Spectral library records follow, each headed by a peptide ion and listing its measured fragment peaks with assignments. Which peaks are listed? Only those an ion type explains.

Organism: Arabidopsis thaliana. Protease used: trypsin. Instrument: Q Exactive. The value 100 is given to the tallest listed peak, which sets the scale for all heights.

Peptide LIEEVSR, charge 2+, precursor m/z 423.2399
72.081 <10%> = imm(V); 84.045 <2%> = imm(E-H2O); 86.097 <100%> = imm(L/I); 112.087 <1%> = imm(R-NH3); 158.092 <2%> = y1-NH3
175.119 <14%> = y1; 199.180 <26%> = a2; 227.174 <3%> = b2; 245.122 <3%> = y2-NH3; 259.091 <3%> = int. EE
262.152 <6%> = y2; 361.218 <6%> = y3; 490.261 <7%> = y4; 601.293 <4%> = y5-H2O; 619.304 <32%> = y5
732.390 <5%> = y6
Match confidence: 0.99